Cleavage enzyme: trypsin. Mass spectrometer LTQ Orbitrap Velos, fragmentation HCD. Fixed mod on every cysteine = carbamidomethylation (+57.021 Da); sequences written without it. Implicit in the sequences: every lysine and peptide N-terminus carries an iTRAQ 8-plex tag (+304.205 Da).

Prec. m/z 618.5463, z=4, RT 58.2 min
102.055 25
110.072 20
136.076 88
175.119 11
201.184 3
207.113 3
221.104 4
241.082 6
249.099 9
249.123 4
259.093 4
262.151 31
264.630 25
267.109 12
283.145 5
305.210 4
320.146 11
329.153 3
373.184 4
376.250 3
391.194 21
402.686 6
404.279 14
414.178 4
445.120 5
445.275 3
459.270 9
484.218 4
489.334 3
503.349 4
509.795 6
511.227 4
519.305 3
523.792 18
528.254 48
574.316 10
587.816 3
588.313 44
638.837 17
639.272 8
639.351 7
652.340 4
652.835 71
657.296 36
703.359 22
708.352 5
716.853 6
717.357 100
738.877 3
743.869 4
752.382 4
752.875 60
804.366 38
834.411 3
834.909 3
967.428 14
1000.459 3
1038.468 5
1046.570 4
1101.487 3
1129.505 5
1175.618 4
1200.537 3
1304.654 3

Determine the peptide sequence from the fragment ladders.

The precursor, m/z 618.5463 with charge state 4+, has neutral mass 2470.156 Da.

Starting from water plus a proton (19.018), the y series reads from the C-terminus:
y1 175.119: +156.101 = R
y2 262.151: +87.032 = S
y3 391.194: +129.043 = E
y4 528.254: +137.060 = H
y5 657.296: +129.042 = E
y6 804.366: +147.070 = F
y7 967.428: +163.062 = Y
y8 1038.468: +71.040 = A
The whole peptide (MH+) lies 1432.70 above the last y ion, matching a stretch that the mass alone does not identify

The b ladder begins at 1.007 (a proton) and is read from the N-terminus:
b1 404.279: +403.272 = V with the terminal +304.21
b2 503.349: +99.070 = V
b(n) 1046.570: +543.221 = a stretch that the mass alone does not identify
b(n) 1175.618: +129.048 = E
b(n) 1304.654: +129.036 = E

b 1304.654 plus y 1038.468 differs from the neutral mass plus two protons by 129.05 = E

Putting the steps together: VV(543.221 Da)EEEAYFEHESR. This is not a full sequence.

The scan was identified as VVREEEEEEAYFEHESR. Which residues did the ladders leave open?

REEE weighs 543.229, for the gap of 543.221.
Calculated mass 2470.156 Da; observed 2470.156 Da.

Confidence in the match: 99%
Interpreted peaks: {"102.06": "immonium E", "110.07": "immonium H", "136.08": "immonium Y", "175.12": "y1", "241.08": "internal EE-H2O", "249.10": "internal EH-H2O", "259.09": "internal EE", "262.15": "y2", "264.63": "y4^2", "267.11": "internal EH", "305.21": "intact tag", "320.15": "y5-H2O^2", "329.15": "y5^2", "373.18": "y3-H2O", "391.19": "y3", "402.69": "y6^2", "404.28": "b1", "414.18": "internal FEH", "459.27": "b5^2", "484.22": "y7^2", "503.35": "b2", "511.23": "y4-NH3", "523.79": "b6^2", "528.25": "y4", "588.31": "b7^2", "652.84": "b8^2", "657.30": "y5", "708.35": "b9-H2O^2", "717.36": "b9^2", "743.87": "b10-H2O^2", "752.88": "b10^2", "804.37": "y6", "834.41": "b11^2", "834.91": "b11^2 13C", "967.43": "y7", "1038.47": "y8", "1046.57": "b6", "1175.62": "b7", "1304.65": "b8"}